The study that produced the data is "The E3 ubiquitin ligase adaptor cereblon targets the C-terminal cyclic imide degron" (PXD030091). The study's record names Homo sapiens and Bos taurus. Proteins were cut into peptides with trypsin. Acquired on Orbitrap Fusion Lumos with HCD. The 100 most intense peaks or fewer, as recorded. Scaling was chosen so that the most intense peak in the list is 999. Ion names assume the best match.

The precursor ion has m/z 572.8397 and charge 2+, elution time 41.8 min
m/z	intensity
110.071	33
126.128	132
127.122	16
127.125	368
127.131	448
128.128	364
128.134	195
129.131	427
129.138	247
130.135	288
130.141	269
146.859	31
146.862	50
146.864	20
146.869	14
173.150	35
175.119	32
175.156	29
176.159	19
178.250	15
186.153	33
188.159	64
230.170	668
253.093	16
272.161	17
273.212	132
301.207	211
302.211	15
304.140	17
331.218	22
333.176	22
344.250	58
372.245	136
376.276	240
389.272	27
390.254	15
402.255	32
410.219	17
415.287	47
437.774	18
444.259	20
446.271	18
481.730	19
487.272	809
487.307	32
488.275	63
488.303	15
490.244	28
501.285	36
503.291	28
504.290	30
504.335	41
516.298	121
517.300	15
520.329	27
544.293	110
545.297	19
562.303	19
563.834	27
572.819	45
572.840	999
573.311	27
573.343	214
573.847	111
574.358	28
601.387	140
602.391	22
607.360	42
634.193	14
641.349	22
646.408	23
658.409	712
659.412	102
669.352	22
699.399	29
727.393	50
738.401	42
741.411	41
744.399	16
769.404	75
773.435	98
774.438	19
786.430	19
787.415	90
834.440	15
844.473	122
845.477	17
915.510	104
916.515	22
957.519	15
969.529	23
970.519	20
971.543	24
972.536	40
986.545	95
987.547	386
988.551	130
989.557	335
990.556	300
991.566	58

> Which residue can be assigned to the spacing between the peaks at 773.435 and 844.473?
Peak-to-peak difference 71.038; matches alanine (A), residue mass 71.037.

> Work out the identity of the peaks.
126.13 -> tag reporter; 127.12 -> tag reporter; 127.13 -> tag reporter; 127.13 -> tag reporter; 128.13 -> tag reporter; 128.13 -> tag reporter; 129.13 -> tag reporter; 129.14 -> tag reporter; 130.14 -> tag reporter; 130.14 -> tag reporter; 230.17 -> intact tag; 273.21 -> a1; 301.21 -> b1; 302.21 -> b1 13C; 344.25 -> a2; 372.25 -> b2; 376.28 -> y1; 487.27 -> b3; 487.31 -> y2-NH3; 488.28 -> b3 13C; 488.30 -> y2-NH3 13C; 504.34 -> y2; 516.30 -> a4; 517.30 -> a4 13C; 544.29 -> b4; 545.30 -> b4 13C; 563.83 -> p-H2O++; 572.84 -> p++; 573.34 -> p++ 13C; 573.85 -> p++ 13C2; 574.36 -> p++ 13C3; 601.39 -> y3; 602.39 -> y3 13C; 641.35 -> b5; 658.41 -> y4; 659.41 -> y4 13C; 741.41 -> a6; 769.40 -> b6; 773.44 -> y5; 774.44 -> y5 13C; 844.47 -> y6; 845.48 -> y6 13C

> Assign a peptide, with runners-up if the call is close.
- (+229.16)-AADGPQK(+229.16)	0.99

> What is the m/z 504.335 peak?
The m/z 504.335 peak is y2, meaning the last 2 residues (QK), charge 1+.

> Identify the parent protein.
Ribosomal RNA small subunit methyltransferase NEP1 (EMG1, Q92979, Homo sapiens), residues 148 to 154; the same sequence is also encoded elsewhere (other genes: 1).